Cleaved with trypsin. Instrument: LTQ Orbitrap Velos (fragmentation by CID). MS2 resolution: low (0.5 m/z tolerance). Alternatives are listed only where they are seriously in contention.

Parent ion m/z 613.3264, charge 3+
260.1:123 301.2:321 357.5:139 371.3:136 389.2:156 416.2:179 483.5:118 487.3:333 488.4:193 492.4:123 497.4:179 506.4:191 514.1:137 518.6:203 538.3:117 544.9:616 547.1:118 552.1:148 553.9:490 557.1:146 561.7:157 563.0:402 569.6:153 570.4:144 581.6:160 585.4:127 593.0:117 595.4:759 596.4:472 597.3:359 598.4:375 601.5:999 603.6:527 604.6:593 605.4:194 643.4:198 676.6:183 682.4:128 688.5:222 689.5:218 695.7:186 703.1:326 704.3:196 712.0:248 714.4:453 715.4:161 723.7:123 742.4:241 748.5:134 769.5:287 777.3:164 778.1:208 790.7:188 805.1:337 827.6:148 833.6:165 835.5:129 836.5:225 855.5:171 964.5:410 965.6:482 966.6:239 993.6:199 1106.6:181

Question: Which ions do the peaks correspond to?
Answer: 301.2 (y(3)), 416.2 (y(4)), 487.3 (y(5)), 506.4 (b(9)^2), 553.9 (b(10)-18^2), 563.0 (b(10)^2), 601.5 (b(5)), 603.6 (b(11)-18^2), 676.6 (b(12)^2), 682.4 (b(6)-18), 703.1 (b(13)-18^2), 712.0 (b(13)^2), 714.4 (y(7)), 715.4 (y(7) iso1), 769.5 (b(14)^2), 790.7 (y(15)^2), 827.6 (y(8)), 993.6 (b(9)-18)

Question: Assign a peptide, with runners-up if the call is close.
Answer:
  EEGERVPLTIVQADPGK (confidence 0.99)

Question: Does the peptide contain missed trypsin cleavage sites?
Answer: No cut occurred after R5, so the count is 1.